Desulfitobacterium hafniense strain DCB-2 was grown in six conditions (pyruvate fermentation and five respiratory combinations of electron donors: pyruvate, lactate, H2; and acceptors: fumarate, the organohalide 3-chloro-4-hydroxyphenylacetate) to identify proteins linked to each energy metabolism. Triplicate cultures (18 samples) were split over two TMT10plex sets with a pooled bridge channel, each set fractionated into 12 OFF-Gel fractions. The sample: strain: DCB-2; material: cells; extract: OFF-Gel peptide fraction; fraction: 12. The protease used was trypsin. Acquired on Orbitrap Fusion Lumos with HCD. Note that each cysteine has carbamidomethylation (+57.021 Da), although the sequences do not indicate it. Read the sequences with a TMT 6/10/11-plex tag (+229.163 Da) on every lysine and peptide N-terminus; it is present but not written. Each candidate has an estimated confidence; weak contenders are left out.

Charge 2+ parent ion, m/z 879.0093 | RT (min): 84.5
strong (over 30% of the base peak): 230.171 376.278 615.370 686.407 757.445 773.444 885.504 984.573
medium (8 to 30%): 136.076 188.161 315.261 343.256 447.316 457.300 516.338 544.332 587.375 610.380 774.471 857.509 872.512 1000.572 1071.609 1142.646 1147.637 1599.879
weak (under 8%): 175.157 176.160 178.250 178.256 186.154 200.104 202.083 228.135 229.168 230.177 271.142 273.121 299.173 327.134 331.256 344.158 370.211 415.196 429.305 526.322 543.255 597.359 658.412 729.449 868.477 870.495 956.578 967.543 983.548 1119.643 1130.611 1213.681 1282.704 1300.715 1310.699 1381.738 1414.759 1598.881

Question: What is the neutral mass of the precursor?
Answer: It comes to 1756.004 Da, via (m/z − 1.00728) × 2.

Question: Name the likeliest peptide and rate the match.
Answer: LNSAAAQVYYAK
Conf.: 99%

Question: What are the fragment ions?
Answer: 376.278 (y1), 447.316 (y2), 610.380 (y3), 773.444 (y4), 872.512 (y5), 1000.572 (y6), 1071.609 (y7), 1142.646 (y8), 1213.681 (y9), 1300.715 (y10), 1414.759 (y11), 343.256 (b1), 457.300 (b2), 544.332 (b3), 615.370 (b4), 686.407 (b5), 757.445 (b6), 885.504 (b7), 984.573 (b8), 1147.637 (b9), 1310.699 (b10), 1381.738 (b11), 983.548 (y6-NH3), 1282.704 (y10-H2O), 526.322 (b3-H2O), 597.359 (b4-H2O), 868.477 (b7-NH3), 967.543 (b8-NH3), 1130.611 (b9-NH3), 315.261 (a1), 429.305 (a2), 516.338 (a3), 587.375 (a4), 658.412 (a5), 729.449 (a6), 857.509 (a7), 956.578 (a8), 1119.643 (a9), 870.495 (precursor-NH3(2+)), 200.104 (internal-AQ), 202.083 (internal-NS), 228.135 (internal-QV), 271.142 (internal-AAQ), 273.121 (internal-NSA), 299.173 (internal-AQV), 327.134 (internal-YY), 344.158 (internal-NSAA), 370.211 (internal-AAQV), 136.076 (Y immonium), 230.171 (cleaved tag)

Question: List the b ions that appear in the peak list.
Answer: b1, b2, b3, b4, b5, b6, b7, b8, b9, b10 and b11.